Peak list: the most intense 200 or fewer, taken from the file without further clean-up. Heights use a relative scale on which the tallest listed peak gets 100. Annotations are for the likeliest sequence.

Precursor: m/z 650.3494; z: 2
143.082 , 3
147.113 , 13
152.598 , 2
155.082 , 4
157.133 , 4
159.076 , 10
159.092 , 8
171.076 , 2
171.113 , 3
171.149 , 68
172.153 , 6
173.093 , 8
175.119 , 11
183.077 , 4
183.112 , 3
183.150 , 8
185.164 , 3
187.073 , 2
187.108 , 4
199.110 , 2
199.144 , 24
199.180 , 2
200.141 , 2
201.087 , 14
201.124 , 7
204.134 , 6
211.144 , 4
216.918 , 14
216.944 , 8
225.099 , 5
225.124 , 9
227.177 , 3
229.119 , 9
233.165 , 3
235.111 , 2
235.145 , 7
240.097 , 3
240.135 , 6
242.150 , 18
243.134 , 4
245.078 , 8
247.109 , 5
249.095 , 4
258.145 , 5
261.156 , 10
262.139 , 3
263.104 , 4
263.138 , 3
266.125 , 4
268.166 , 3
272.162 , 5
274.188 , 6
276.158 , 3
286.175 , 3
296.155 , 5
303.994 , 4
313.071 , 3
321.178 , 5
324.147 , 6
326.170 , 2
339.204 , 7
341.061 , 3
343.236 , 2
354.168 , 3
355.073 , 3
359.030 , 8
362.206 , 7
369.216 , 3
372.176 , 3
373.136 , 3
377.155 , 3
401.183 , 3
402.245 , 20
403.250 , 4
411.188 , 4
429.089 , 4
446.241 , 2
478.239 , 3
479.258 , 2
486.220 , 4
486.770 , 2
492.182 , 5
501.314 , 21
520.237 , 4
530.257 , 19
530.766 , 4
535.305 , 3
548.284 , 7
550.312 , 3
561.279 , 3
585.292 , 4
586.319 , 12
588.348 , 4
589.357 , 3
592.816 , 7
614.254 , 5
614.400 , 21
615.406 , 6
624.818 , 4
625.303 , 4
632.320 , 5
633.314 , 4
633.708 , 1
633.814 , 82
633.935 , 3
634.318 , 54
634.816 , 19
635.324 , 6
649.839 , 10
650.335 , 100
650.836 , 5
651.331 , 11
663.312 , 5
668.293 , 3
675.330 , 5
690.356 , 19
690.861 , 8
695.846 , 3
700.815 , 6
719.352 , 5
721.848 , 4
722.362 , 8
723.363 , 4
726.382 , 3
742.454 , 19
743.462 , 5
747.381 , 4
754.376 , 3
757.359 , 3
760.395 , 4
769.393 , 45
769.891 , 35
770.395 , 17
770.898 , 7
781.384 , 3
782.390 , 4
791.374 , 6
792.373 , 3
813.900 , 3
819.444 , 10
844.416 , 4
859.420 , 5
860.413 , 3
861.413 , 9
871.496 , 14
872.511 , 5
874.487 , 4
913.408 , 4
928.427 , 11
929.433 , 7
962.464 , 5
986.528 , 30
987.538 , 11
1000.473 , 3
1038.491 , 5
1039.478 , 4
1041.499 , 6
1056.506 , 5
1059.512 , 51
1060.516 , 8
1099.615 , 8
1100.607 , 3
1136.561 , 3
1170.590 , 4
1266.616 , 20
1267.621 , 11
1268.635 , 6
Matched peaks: {"175.119": "y1 +R", "274.188": "y2 +V", "402.245": "y3 +Q", "501.314": "y4 +V", "614.400": "y5 +L", "742.454": "y6 +Q", "871.496": "y7 +E", "986.528": "y8 +D", "1099.615": "y9 +L", "550.312": "y9 2+", "201.087": "b2 +EA", "183.077": "b2-H2O", "411.188": "b4-H2O", "668.293": "b6-H2O", "173.093": "a2", "286.175": "a3", "403.250": "y3 13C", "615.406": "y5 13C", "743.462": "y6 13C", "987.538": "y8 13C"}
Call: EALDEQLVQVR
Reliability: firm, 99%
Competing matches: -
Modified residues: none
Intensity explained: 15%
Bond coverage: 9 of 10
Residues whose order the peaks leave open: E1-A2

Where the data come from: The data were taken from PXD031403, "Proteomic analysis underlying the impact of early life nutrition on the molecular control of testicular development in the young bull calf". The sample was obtained from Bos taurus. Experimental condition: material: testes parenchyma. Digest: trypsin. Run on Q Exactive, fragmented with HCD.